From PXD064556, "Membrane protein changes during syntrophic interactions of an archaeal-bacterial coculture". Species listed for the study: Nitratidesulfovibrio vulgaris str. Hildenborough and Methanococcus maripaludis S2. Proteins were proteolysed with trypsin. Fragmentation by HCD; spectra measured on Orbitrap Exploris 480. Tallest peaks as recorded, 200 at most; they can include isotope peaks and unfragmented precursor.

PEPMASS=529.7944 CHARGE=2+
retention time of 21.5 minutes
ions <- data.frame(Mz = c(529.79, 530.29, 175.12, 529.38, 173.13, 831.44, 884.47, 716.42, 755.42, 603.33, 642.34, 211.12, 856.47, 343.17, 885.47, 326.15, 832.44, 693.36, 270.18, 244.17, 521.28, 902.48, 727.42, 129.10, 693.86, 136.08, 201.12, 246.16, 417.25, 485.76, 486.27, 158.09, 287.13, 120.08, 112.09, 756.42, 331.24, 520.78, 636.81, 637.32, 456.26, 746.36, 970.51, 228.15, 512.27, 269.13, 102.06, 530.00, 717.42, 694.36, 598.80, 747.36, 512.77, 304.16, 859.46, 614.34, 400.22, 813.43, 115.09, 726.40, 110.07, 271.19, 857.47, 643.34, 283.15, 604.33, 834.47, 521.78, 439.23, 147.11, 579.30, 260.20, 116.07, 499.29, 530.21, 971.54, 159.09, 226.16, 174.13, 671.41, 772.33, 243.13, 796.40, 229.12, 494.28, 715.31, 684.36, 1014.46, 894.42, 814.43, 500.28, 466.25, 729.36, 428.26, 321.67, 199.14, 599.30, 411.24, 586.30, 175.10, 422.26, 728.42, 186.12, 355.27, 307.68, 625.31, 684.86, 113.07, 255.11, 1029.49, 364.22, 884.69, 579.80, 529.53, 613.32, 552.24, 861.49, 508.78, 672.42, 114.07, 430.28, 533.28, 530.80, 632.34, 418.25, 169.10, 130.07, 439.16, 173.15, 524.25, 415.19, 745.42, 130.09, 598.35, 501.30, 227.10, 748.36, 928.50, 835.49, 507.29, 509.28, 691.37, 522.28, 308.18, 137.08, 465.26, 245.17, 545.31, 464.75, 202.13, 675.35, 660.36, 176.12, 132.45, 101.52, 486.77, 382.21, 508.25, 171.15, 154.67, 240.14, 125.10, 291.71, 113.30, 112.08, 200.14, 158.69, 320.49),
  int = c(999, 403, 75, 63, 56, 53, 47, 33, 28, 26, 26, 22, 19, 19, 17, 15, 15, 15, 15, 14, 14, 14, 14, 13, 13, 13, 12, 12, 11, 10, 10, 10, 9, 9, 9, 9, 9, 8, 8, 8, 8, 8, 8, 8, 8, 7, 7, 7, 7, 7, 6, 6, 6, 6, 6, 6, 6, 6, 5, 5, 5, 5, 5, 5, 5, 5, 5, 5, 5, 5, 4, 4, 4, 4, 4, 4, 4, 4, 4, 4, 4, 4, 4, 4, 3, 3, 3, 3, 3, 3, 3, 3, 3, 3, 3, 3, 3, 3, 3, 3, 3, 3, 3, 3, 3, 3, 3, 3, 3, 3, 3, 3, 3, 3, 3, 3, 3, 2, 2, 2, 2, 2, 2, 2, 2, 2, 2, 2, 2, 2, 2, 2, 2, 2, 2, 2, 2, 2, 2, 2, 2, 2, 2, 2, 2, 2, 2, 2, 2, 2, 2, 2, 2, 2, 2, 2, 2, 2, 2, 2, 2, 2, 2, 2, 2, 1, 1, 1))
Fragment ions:
m/z 102.06: immonium E
m/z 112.09: immonium R-NH3
m/z 158.09: y1-NH3
m/z 159.09: immonium W
m/z 175.12: y1
m/z 176.12: y1 13C
m/z 211.12: b2-NH3
m/z 228.15: b2
m/z 229.12: int(DL)
m/z 243.13: int(LE)
m/z 287.13: y2-NH3
m/z 304.16: y2
m/z 321.67: b5(2+)
m/z 326.15: b3-NH3
m/z 343.17: b3
m/z 400.22: y3-NH3
m/z 417.25: y3
m/z 418.25: y3 13C
m/z 428.26: a4
m/z 439.23: b4-NH3
m/z 456.26: b4
m/z 485.76: y7-NH3(2+)
m/z 486.27: y7-NH3(2+) 13C
m/z 486.77: y7-NH3(2+) 13C2
m/z 494.28: y7(2+)
m/z 520.78: prec-H2O(2+)
m/z 521.28: prec-NH3(2+)
m/z 521.78: prec-NH3(2+) 13C
m/z 522.28: prec-NH3(2+) 13C2
m/z 529.79: prec(2+)
m/z 530.29: prec(2+) 13C
m/z 530.80: prec(2+) 13C2
m/z 586.30: y4-NH3
m/z 603.33: y4
m/z 604.33: y4 13C
m/z 614.34: a5
m/z 625.31: b5-NH3
m/z 642.34: b5
m/z 643.34: b5 13C
m/z 716.42: y5
m/z 717.42: y5 13C
m/z 727.42: a6
m/z 755.42: b6
m/z 756.42: b6 13C
m/z 813.43: y6-H2O
m/z 814.43: y6-H2O 13C
m/z 831.44: y6
m/z 832.44: y6 13C
m/z 856.47: a7
m/z 857.47: a7 13C
m/z 884.47: b7
m/z 885.47: b7 13C
m/z 970.51: y7-NH3
Likeliest peptide: ARDLWLER
Confidence in the match: 99%
Could also be: none
Modifications: none
Elemental formula: C47H75N15O13
Matched intensity: 78%
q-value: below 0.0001
Precursor neutral mass: 1057.574 Da
Order not fixed by the main ion series: none
Further peaks fit a co-eluting peptide: SILDADHYGLEKPK (3+, m/z 529.28): y1 147.11, b2 201.12, y2 244.17, b5 500.28, y6 671.41, y7 834.47, y8 971.54